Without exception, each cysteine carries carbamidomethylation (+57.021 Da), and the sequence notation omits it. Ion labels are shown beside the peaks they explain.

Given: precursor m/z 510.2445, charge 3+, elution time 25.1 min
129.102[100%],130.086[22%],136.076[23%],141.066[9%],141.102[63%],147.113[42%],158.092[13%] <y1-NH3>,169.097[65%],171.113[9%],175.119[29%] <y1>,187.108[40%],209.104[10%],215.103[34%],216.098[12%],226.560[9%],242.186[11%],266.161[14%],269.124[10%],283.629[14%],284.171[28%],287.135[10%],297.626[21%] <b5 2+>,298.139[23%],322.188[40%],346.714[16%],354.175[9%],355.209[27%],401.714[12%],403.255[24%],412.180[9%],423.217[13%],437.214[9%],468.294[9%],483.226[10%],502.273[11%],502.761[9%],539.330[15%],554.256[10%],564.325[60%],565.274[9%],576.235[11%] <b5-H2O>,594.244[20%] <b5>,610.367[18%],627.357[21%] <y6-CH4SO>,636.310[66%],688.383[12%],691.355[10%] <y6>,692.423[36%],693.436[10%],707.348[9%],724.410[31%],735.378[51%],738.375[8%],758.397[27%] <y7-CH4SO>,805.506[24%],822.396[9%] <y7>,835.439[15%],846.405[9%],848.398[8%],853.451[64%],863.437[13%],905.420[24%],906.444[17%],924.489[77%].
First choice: HTMSHIMAQAVM[Oxidation]R 80%; or HTMSHIM[Oxidation]AQAVMR 10%
The doubt is over which residue is modified.
Taxon: Fervidobacterium pennivorans

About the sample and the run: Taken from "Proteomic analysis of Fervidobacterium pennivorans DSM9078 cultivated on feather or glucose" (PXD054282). Species sampled: Fervidobacterium pennivorans DSM 9078. Sample conditions: strain: DSM 9078; genome: CP003260. The protein sample was treated with trypsin for digestion. Acquisition was done on Orbitrap Exploris 480.